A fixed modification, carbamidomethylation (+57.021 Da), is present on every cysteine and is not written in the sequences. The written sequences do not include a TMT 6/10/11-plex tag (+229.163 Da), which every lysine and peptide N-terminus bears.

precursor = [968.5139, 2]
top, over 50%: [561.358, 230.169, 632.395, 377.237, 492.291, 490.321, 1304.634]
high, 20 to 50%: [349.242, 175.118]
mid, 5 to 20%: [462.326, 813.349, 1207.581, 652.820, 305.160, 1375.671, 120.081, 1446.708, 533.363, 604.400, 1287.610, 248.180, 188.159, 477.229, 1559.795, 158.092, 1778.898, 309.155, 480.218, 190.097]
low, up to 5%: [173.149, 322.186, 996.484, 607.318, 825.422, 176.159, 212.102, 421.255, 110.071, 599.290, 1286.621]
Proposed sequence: FLAAPPNGNFADAVFR
Certainty: 0.99
Molecular formula: C88[13C]4H135N22[15N]O23 | Theoretical neutral mass: 1935.0206 Da | Precursor error: -3.8 ppm | Backbone bonds with an ion: 12 of 15 | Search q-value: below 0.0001 | Protein match: DnaJ heat shock protein family (Hsp40) member C13 (Dnajc13, D4AFX7) | Position in protein: 361-376 | Observed mass: 1935.013 Da | Stretches of unproven order: P6-N7, G8-N9, F10-A11
Fragment matches: [(175.12, "y1 +R"), (322.19, "y2 +F"), (421.26, "y3 +V"), (492.29, "y4 +A"), (607.32, "y5 +D"), (825.42, "y7 +FA"), (996.48, "y9 +GN"), (1207.58, "y11 +PN"), (1304.63, "y12 +P"), (652.82, "y12^2+"), (1375.67, "y13 +A"), (1446.71, "y14 +A"), (1559.80, "y15 +L"), (377.24, "b1 +F"), (490.32, "b2 +L"), (561.36, "b3 +A"), (632.40, "b4 +A"), (158.09, "y1-17"), (305.16, "y2-17"), (1286.62, "y12-18"), (1287.61, "y12-17"), (349.24, "a1"), (462.33, "a2"), (533.36, "a3"), (604.40, "a4"), (212.10, "internal PN"), (309.16, "internal PPN"), (480.22, "internal PPNGN"), (120.08, "immonium F"), (230.17, "intact tag")]

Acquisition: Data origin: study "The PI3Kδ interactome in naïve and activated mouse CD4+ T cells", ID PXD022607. Source species: Mus musculus. Enzymatic digestion was performed using trypsin. Tandem mass spectra were obtained on Q Exactive Plus by means of HCD fragmentation.